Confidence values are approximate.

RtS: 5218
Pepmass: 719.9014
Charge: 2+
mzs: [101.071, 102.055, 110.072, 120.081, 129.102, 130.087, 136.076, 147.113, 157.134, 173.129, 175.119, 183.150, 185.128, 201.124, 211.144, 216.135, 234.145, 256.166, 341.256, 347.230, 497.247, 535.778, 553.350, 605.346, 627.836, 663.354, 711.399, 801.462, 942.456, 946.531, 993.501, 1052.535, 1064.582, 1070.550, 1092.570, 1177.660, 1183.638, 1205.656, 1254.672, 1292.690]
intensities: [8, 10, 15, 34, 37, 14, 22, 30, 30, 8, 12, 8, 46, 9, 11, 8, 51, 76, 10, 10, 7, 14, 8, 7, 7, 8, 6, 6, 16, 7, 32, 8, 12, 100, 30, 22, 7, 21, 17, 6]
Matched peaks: {"y1+ +K": 147.11, "y2+ +S": 234.15, "y3+ +I": 347.23, "y9+": 1070.55, "y9++": 535.78, "y10+ +L": 1183.64, "y11+ +A": 1254.67, "y11++": 627.84, "y12++ +A": 663.35, "b2+ +LA": 185.13, "b3+ +A": 256.17, "b9+": 993.50, "b10+ +V": 1092.57, "b11+ +I": 1205.66, "b12+ +S": 1292.69, "y1-H2O+": 129.10, "y1-NH3+": 130.09, "y2-H2O+": 216.14, "y9-H2O+": 1052.54, "a2+": 157.13, "a10+": 1064.58, "a11+": 1177.66, "internal IS-CO": 173.13, "internal LP-CO": 183.15, "internal IS": 201.12, "internal LP": 211.14, "imm(Y)": 136.08}
Plausible peptides:
#1 LAALPNVYEVISK plus a sodium ion in place of a proton (+21.982 Da), site not determined (probable)
Protein: DNA replication licensing factor MCM5 (MCM5, P33992) | Residues: 325-337 | Organism: Homo sapiens | Precursor neutral mass: 1437.788 Da

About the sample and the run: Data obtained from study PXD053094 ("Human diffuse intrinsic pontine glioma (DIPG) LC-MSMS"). Sample source (organism): Homo sapiens. Experimental condition: material: anti-Flag immunoprecipitate from whole-cell lysate; extract: Flag affinity pull-down, SDS-PAGE gel bands. The protein sample was treated with trypsin for digestion. Which instrument and fragmentation? Q Exactive HF and HCD.